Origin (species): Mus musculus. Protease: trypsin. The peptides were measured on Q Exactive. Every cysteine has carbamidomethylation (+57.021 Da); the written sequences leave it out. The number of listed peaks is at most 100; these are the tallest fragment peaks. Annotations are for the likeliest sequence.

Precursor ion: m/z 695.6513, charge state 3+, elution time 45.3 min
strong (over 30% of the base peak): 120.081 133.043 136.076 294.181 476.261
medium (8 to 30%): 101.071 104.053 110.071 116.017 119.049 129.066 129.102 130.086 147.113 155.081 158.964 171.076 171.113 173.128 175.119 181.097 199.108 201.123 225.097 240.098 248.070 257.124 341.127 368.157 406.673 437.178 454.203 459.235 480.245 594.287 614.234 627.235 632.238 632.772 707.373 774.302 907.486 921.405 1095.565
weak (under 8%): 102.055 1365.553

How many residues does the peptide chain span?
Peptide length = 18 residues.

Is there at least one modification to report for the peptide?
None to report.

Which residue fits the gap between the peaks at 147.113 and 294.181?
The spacing comes out at 147.068. That corresponds to phenylalanine (F), residue mass 147.068.

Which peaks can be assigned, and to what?
  101.071 a1
  102.055 immonium E
  120.081 immonium F
  129.102 y1-H2O
  130.086 y1-NH3
  133.043 immonium C(cam)
  147.113 y1
  240.098 b2-NH3
  257.124 b2
  294.181 y2
  368.157 b3-NH3
  454.203 b4-H2O
  480.245 y4
  594.287 y5
  614.234 b5-H2O
  707.373 y6
  907.486 y8
  1095.565 y10

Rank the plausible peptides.
QQQSCPTCSTSLLNGEFK (confidence 0.99)